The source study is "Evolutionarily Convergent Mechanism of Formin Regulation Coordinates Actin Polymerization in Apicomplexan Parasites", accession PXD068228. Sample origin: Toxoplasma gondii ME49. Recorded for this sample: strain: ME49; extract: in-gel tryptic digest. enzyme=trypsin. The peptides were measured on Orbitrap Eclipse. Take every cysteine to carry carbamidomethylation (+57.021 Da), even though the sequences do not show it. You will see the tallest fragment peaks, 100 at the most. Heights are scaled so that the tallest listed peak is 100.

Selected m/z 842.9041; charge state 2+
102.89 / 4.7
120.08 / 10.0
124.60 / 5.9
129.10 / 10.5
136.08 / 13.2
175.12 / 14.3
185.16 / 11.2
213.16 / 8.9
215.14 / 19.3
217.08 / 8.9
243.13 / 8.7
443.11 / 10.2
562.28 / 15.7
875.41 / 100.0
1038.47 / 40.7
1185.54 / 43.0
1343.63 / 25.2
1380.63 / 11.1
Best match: VLESAFYPTDCGGLR
Estimated confidence: very high
Share of listed intensity explained: 81% | Cleavages seen: 6 of 14 | From protein: HECT-domain (Ubiquitin-transferase) domain-containing protein (TGME49_280660, S8GMU2) | Location: 6209-6223 | Protein's organism: Toxoplasma gondii | Neutral mass: 1683.794 Da
Annotation: y8 at 875.41, y10 at 1185.54, y9 at 1038.47, internal LE-28 at 215.14, y5 at 562.28, y1 at 175.12, imm(Y) at 136.08, a2 at 185.16, imm(F) at 120.08, internal ES at 217.08, b2 at 213.16, internal LE at 243.13